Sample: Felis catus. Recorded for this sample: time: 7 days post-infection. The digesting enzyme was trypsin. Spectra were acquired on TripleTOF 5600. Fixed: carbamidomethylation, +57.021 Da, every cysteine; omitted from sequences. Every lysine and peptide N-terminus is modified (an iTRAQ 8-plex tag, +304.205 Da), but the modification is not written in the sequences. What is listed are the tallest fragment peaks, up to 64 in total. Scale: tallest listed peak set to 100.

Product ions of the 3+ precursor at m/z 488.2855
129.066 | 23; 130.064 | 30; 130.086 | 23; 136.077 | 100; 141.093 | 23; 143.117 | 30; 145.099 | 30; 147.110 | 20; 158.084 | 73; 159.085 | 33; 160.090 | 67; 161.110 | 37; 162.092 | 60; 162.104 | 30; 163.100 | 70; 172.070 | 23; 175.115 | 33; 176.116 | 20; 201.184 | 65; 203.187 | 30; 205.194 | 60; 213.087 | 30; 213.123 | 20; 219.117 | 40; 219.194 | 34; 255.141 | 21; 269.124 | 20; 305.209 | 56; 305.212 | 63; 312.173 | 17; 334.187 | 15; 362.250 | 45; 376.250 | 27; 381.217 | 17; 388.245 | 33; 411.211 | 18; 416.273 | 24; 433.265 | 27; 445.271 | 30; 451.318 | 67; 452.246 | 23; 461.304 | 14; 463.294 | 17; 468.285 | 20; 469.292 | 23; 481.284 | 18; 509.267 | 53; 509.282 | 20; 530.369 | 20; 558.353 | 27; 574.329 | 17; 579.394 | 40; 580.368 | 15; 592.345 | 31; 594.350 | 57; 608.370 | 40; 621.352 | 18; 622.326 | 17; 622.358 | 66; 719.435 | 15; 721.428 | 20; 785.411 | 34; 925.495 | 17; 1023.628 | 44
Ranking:
- M[Oxidation]GIYVGAK	0.98
Mods: oxidation on M1 | Elemental formula: C52[13C]14H111N15[15N]2O17S | Error: -8.8 ppm | Intensity explained: 25% | Bond coverage: 5 of 7 | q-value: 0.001 | Neutral mass: 1461.835 Da
Peaks accounted for: {"Y immonium": 136.077, "y1": 451.318, "b3": 622.358, "intact tag": 305.212, "a3": 594.350, "b2": 509.267, "b4": 785.411, "b2-CH4SO": 445.271, "b3-CH4SO": 558.353, "b1": 452.246, "y6-NH3++": 469.292}